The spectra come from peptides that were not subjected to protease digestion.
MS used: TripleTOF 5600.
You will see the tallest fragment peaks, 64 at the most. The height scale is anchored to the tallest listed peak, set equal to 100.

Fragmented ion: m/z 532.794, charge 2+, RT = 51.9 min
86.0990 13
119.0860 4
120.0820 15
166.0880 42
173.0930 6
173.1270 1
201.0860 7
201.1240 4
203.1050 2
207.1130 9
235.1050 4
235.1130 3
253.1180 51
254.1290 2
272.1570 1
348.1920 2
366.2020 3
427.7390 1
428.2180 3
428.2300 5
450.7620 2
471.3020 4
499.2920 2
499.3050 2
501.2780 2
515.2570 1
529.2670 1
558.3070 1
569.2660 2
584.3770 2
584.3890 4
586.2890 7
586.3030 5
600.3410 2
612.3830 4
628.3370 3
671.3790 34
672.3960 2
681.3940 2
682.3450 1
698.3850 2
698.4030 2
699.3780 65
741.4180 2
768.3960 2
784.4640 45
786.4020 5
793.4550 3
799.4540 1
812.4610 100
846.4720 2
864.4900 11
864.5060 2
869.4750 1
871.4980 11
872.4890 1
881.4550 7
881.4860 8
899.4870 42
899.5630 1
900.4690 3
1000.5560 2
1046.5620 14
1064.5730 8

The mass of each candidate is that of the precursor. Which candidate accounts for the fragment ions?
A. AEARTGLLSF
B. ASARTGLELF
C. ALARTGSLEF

The answer is A.

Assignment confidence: very high
Explained peaks:
  812.4610 b8
  699.3780 b7
  253.1180 y2
  784.4640 a8
  899.4870 b9
  166.0880 y1
  671.3790 a7
  120.0820 immonium F
  86.0990 immonium L/I
  871.4980 a9
  864.4900 y8
  1064.5730 parent
  881.4860 b9-H2O
  201.0860 b2
  586.2890 b6
  173.0930 a2
  428.2300 b4
  201.1240 internal LS
  235.1050 y2-H2O
  793.4550 y7
  366.2020 y3
  348.1920 y3-H2O
  846.4720 y8-H2O
  569.2660 b6-NH3
  501.2780 a5
  173.1270 internal LS-CO
  529.2670 b5
  558.3070 a6
  682.3450 b7-NH3
  272.1570 internal TGL
  872.4890 a9 13C